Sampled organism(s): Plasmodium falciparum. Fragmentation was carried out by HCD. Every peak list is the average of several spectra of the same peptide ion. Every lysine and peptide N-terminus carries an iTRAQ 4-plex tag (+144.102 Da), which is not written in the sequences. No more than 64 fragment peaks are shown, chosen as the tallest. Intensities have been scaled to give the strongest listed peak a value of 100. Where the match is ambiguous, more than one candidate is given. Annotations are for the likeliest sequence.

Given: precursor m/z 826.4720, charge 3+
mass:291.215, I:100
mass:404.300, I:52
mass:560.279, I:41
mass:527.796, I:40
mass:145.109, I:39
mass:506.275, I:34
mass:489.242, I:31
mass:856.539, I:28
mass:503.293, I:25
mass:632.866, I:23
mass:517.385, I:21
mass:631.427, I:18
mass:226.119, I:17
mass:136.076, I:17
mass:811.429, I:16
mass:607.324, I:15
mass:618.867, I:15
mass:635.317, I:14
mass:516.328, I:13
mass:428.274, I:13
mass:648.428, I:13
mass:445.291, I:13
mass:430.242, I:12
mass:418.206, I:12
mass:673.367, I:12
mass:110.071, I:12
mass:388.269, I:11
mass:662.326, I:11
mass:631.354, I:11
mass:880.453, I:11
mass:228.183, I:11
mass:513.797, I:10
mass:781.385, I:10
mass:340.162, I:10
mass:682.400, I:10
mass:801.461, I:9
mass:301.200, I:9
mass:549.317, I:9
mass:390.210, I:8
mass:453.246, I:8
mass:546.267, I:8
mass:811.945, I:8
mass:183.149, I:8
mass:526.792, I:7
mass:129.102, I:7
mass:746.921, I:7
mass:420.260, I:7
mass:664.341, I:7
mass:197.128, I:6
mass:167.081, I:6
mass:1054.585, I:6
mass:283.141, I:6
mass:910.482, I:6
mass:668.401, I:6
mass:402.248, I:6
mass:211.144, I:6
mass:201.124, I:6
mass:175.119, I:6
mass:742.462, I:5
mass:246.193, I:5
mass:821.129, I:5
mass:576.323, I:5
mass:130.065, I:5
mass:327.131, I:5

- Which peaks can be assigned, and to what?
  {"cleaved tag": 145.109, "internal-PL-CO": 183.149, "internal-PL": 211.144, "internal-PQ": 226.119, "y1": 291.215, "internal-PQN": 340.162, "y2": 404.300, "y6-NH3++": 420.260, "internal-PQNL": 453.246, "b3": 506.275, "y3": 517.385, "b6++": 527.796, "internal-EFK": 549.317, "b7++": 576.323, "a4": 607.324, "y4": 631.427, "b8++": 632.866, "b4": 635.317, "internal-DEFK": 664.341, "b9++": 682.400, "y5-NH3": 742.462, "b10++": 746.921, "y6": 856.539, "b6": 1054.585}

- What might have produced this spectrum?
  VFDEFKPLVEEPQNLIK [99%]

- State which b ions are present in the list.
  b3, b4, b6, b7, b8, b9 and b10.

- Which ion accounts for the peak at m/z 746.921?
  The signal at m/z 746.921 corresponds to b10++, namely the first 10 residues (VFDEFKPLVE), charge 2+.